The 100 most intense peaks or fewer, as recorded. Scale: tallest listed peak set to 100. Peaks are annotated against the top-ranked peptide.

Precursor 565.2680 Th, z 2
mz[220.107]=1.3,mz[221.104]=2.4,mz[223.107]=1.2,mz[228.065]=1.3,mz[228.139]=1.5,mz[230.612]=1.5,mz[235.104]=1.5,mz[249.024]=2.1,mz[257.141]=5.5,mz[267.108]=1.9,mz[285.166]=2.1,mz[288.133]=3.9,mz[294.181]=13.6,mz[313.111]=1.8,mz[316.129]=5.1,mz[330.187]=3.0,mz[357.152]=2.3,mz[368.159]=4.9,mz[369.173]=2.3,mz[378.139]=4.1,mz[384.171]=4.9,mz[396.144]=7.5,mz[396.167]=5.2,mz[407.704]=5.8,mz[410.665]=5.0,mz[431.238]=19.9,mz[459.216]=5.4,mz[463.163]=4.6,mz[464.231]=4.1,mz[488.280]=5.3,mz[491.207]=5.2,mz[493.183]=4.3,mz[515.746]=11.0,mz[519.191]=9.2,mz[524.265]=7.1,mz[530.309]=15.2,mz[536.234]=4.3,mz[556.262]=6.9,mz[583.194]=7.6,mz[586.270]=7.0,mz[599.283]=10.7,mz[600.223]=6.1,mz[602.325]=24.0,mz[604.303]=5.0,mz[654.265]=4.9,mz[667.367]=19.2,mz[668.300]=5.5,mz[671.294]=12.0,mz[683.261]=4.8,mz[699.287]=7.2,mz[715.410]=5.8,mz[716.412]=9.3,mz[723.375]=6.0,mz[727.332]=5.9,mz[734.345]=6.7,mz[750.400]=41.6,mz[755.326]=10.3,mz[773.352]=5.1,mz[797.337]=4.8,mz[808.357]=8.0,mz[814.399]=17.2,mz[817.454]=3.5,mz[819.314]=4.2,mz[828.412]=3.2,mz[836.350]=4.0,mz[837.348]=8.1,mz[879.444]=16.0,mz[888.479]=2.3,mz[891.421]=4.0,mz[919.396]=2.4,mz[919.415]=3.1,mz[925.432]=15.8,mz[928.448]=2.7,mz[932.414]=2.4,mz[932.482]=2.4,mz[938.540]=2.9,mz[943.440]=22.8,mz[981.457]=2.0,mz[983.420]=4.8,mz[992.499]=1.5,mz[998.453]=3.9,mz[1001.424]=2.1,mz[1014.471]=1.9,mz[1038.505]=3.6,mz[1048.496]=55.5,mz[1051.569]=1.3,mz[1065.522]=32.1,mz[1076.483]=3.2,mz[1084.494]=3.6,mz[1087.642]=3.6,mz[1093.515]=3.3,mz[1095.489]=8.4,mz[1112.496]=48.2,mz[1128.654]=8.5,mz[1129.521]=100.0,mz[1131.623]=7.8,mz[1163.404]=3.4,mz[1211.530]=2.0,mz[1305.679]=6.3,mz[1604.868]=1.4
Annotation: 257.141 = y4-NH3++; 288.133 = a2; 294.181 = y2; 316.129 = b2; 384.171 = M[+15.9949]HV internal; 407.704 = y6++; 431.238 = y3; 463.163 = b3; 530.309 = y4; 556.262 = precursor-H2O++; 600.223 = b4; 667.367 = y5; 671.294 = a5; 699.287 = b5; 750.400 = y6-CH4SO; 808.357 = a6; 814.399 = y6; 836.350 = b6; 879.444 = y7-CH4SO; 919.415 = b7-CH4SO; 925.432 = y7-H2O; 943.440 = y7; 983.420 = b7; 1129.521 = precursor
Peptide: WEM[+15.9949]HVHFK
Est. probability: 99%
Monoisotopic mass: 1128.5175 Da
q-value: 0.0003
Observed mass: 1128.521 Da

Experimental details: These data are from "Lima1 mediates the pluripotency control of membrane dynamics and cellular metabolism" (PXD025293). Organism of origin: Mus musculus. Digest: trypsin. Instrument used: timsTOF Pro. Note that fragments of known charge are reported as if singly charged.